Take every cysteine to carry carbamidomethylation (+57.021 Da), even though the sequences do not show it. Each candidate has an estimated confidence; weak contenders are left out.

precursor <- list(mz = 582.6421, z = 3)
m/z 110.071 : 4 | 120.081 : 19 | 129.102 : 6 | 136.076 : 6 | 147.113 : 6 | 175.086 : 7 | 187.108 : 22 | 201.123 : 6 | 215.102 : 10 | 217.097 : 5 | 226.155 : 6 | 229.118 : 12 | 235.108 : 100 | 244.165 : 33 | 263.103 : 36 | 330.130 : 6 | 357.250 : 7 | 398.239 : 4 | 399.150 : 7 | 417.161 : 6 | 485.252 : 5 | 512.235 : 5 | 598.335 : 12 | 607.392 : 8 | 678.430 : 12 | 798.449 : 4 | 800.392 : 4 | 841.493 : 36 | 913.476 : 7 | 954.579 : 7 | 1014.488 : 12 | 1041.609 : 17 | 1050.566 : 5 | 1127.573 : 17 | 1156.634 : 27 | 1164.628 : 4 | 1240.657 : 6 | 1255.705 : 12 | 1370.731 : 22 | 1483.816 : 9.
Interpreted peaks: y1 +K = 147.113; y2 +P = 244.165; y3 +L = 357.250; y5 +HL = 607.392; y6 +A = 678.430; y7 +Y = 841.493; y8 +I = 954.579; y9 +S = 1041.609; y10 +D = 1156.634; y11 +V = 1255.705; y12 +D = 1370.731; y13 +I = 1483.816; b2 +DF = 263.103; y1-H2O = 129.102; y2-H2O = 226.155; a2 = 235.108; internal DV-CO = 187.108; internal SI = 201.123; internal DV = 215.102; internal ID = 229.118; internal DVD = 330.130; internal DVDS = 417.161; internal IYAH = 485.252; immonium H = 110.071; immonium F = 120.081; immonium Y = 136.076
Peptide matches:
1. DFIDVDSIYAHLLPK, 0.99
PTMs: none
Molecular formula: C82H124N18O24
Monoisotopic mass: 1744.9036 Da
Mass error: +0.5 ppm
Matched intensity: 81%
Measured neutral mass: 1744.904 Da
Stretches of unproven order: D1-F2, H11-L12

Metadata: The analysed material came from Nicotiana benthamiana. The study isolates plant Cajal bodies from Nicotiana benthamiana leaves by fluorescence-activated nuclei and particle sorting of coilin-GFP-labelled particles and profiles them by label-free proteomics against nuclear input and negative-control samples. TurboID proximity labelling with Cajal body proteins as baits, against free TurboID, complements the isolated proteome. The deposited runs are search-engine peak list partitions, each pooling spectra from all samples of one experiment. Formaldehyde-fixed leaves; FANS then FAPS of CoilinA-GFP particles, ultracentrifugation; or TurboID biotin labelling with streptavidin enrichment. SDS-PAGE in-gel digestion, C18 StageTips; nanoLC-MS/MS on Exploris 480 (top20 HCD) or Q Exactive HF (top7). Sample conditions: material: leaf nuclear fractions and isolated Cajal bodies; extract: fluorescence-activated sorted nuclei and particles, crosslink reversed; method: label-free, Orbitrap Exploris 480, top20 HCD; pooled peak list. The digestion used trypsin. Charge deconvolution was applied to those fragments whose charge was readable.